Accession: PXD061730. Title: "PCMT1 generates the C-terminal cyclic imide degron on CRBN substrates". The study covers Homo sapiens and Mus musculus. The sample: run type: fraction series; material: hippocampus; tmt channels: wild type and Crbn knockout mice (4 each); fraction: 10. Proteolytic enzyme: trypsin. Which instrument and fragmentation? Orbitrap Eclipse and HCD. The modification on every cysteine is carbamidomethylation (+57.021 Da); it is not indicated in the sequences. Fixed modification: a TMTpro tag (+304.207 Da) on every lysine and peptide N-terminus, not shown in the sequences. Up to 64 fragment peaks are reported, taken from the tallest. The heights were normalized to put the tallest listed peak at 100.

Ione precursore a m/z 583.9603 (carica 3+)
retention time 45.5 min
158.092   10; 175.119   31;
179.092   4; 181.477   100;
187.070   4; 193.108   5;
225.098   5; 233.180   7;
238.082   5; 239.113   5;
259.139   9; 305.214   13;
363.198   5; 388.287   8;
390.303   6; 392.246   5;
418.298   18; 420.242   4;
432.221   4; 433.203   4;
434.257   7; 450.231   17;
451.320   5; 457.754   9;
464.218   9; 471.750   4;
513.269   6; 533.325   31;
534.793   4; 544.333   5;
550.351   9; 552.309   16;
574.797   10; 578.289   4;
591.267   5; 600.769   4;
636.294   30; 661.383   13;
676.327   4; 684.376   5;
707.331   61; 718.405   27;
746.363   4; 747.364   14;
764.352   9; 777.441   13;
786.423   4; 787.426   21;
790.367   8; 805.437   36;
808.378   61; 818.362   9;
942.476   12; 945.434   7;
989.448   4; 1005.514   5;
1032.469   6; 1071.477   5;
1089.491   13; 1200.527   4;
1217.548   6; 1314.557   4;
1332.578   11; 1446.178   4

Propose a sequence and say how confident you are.
IDQGSHTAGESSTR (0.99)

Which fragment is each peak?
y7: 707.33
y8: 808.38
b5: 805.44
y1: 175.12
b2: 533.33
y6: 636.29
b4: 718.41
b5-18: 787.43
b1: 418.30
y4: 450.23
b3: 661.38
a5: 777.44
intact tag: 305.21
y11: 1089.49
y13: 1332.58
y1-17: 158.09
y2-17: 259.14
y9-18^2+: 464.22
y8-18: 790.37
y9: 945.43
b7-18^2+: 513.27
y12: 1217.55
y10: 1032.47
a1: 390.30
int. HT: 239.11
y3: 363.20
int. SH: 225.10
y11-18: 1071.48
y4-17: 433.20
y12-17: 1200.53
prec-17^3+: 578.29
b6^2+: 471.75
int. GE: 187.07
y12-17^2+: 600.77
y4-18: 432.22
y13-18: 1314.56

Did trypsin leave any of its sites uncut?
No missed cleavages.

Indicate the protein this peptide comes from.
Tyrosyl-DNA phosphodiesterase 1 (Tdp1, Q8BJ37, Mus musculus), residues 306 to 319.

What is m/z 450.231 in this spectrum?
Assignment for m/z 450.231: y4, i.e. the last 4 residues (SSTR), charge 1+.

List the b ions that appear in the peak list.
b1, b2, b3, b4, b5 and b6.